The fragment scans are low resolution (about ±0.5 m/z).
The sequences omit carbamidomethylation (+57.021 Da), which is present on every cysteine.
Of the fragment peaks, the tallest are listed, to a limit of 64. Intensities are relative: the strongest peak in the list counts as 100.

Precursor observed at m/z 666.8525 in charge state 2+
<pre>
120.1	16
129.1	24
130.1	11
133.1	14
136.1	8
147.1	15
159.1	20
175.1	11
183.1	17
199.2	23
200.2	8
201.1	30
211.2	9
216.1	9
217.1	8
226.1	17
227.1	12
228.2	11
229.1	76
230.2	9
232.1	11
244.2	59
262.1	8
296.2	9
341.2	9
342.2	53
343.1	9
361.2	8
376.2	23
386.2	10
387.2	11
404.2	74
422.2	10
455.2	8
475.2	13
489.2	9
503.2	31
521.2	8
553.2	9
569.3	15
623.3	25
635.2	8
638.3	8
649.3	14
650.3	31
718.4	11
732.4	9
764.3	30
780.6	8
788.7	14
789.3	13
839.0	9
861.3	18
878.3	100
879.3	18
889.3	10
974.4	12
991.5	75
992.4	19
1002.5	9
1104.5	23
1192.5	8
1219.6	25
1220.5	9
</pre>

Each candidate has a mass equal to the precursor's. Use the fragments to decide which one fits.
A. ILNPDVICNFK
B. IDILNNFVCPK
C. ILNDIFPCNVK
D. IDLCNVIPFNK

IDILNNFVCPK, candidate B.

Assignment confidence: almost certain
Fragment annotation: 147.1 [y1], 244.2 [y2], 404.2 [y3], 503.2 [y4], 650.3 [y5], 764.3 [y6], 878.3 [y7], 991.5 [y8], 1104.5 [y9], 1219.6 [y10], 229.1 [b2], 342.2 [b3], 455.2 [b4], 569.3 [b5], 129.1 [y1-H2O], 226.1 [y2-H2O], 386.2 [y3-H2O], 387.2 [y3-NH3], 861.3 [y7-NH3], 974.4 [y8-NH3], 201.1 [a2], 120.1 [Imm-F], 879.3 [y7 iso1], 992.4 [y8 iso1], 1220.5 [y10 iso1]